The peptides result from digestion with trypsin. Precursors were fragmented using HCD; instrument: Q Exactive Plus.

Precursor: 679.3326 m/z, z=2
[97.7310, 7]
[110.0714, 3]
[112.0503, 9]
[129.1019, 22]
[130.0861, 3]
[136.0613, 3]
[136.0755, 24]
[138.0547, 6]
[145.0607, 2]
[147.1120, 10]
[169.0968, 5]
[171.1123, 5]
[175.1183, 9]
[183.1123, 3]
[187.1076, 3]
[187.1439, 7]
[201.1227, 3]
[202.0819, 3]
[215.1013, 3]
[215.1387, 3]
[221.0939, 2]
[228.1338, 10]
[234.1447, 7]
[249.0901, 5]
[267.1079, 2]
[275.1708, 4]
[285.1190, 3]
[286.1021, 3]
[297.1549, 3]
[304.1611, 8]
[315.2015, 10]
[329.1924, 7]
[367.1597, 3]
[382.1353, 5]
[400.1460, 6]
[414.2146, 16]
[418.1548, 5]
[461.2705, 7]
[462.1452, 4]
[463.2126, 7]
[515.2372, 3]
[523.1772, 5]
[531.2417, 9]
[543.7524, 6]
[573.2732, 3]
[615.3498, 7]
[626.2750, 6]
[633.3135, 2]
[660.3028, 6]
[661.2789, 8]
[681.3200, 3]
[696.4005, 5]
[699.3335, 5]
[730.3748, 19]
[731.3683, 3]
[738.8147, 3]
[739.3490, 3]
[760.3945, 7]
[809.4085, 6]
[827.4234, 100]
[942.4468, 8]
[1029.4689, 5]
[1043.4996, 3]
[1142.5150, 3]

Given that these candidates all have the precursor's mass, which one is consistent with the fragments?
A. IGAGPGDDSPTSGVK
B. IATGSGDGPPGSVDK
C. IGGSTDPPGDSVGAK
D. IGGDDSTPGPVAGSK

C, namely IGGSTDPPGDSVGAK. Matched ions (b and y): 2 for A, 1 for B, 12 for C and 6 for D.

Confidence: 99%
Interpreted peaks: y1 = 147.1120; y3 = 275.1708; y5 = 461.2705; y7 = 633.3135; y8 = 730.3748; y9 = 827.4234; y9++ = 414.2146; y10 = 942.4468; y11 = 1043.4996; b2 = 171.1123; b3 = 228.1338; b6 = 531.2417; y1-H2O = 129.1019; y1-NH3 = 130.0861; y2-NH3 = 201.1227; y9-H2O = 809.4085; y10-NH3++ = 463.2126; b4-H2O = 297.1549; internal-GS = 145.0607; internal-SV-H2O = 169.0968; internal-SV = 187.1076; internal-GGS = 202.0819; internal-DPPG = 367.1597